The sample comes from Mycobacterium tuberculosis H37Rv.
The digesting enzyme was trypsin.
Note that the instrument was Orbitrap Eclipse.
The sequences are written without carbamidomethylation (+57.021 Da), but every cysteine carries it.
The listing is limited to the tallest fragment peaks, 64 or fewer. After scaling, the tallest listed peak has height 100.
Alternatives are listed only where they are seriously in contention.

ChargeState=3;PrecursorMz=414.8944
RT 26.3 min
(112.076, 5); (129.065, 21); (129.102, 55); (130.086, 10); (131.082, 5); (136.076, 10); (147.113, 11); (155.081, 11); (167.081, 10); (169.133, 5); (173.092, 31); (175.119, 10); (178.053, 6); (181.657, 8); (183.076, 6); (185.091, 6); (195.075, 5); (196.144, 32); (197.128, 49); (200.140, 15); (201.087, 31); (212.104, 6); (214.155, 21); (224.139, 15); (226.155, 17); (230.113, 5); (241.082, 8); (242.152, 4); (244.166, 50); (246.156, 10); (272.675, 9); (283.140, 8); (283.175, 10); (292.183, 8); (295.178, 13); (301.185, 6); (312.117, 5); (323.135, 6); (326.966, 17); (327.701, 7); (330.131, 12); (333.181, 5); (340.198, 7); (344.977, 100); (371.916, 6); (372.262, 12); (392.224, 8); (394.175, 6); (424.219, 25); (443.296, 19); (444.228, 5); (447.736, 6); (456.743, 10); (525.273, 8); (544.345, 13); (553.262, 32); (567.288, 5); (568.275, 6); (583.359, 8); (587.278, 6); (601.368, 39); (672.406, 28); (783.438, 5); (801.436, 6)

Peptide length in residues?
12 residues long.

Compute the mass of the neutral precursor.
1241.661 Da, the result of (m/z minus 1.00728) times 3.

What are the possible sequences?
QIAEEAGTAKPK [0.99]

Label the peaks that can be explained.
y1-H2O 129.102
y2 244.166
y6 601.368
b5-H2O 553.262
y7 672.406
b4-H2O 424.219
a2 214.155
y4 443.296
y2-H2O 226.155
b2-H2O 224.139
y5 544.345
b3-H2O 295.178
y3 372.262
internal AEE 330.131
y1 147.113
y1-NH3 130.086
y9-H2O++ 456.743
y5++ 272.675
y6-H2O 583.359
y6-H2O++ 292.183
y8-H2O++ 392.224
y7-H2O++ 327.701
internal AGT-H2O 212.104
y8 801.436
y6++ 301.185
internal AEE-H2O 312.117
internal AGT 230.113
y8-H2O 783.438
b2 242.152

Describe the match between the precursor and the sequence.
Referenced to the computed m/z of 414.8945, the error is -0.2 ppm.

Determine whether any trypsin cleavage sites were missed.
None were missed.